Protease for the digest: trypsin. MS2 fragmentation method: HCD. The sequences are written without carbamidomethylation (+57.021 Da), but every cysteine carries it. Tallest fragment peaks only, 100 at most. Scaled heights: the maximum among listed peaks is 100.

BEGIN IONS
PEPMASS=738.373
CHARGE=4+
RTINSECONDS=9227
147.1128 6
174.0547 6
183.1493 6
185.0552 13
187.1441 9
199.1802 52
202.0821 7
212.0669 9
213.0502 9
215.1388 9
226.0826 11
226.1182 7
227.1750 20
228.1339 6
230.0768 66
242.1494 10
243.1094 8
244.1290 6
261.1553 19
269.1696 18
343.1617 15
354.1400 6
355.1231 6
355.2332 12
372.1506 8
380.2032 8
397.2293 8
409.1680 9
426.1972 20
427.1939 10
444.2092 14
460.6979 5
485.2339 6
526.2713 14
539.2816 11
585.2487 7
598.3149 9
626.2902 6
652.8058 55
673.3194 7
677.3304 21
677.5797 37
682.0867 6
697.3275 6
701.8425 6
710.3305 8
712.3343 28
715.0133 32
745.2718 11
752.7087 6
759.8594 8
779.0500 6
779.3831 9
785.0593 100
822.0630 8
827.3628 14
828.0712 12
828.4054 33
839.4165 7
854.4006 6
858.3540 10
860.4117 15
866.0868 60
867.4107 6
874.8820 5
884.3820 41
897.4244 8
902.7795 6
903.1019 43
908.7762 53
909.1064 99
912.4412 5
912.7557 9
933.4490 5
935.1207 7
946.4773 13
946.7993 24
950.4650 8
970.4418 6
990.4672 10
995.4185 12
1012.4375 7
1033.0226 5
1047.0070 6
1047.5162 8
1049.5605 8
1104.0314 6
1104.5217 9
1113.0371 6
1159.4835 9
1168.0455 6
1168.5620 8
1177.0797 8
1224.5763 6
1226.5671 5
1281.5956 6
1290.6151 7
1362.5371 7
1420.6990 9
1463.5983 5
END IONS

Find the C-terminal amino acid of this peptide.
K, lysine.

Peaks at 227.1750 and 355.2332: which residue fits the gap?
The interval measures 128.0582 and matches glutamine (Q), residue mass 128.0586.

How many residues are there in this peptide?
A total of 25 residues.

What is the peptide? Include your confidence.
ILQNEPLPERLEVN[Deamidated]GRESEEENLNK, 0.98

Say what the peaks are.
y1	147.1128
y2	261.1553
y11^2	652.8058
y13^2	759.8594
y18^3	715.0133
y19^3	752.7087
y20^2	1177.0797
y20^3	785.0593
y21^3	828.0712
y22^3	866.0868
y23^3	908.7762
y24^3	946.4773
b2	227.1750
b3	355.2332
b5	598.3149
y2-NH3	244.1290
y16-NH3^2	950.4650
y20-NH3^2	1168.5620
a2	199.1802
internal QNE-H2O	354.1400
internal QNE	372.1506
internal LQNE	485.2339
y21^3 M+1	828.4054
y23^3 M+1	909.1064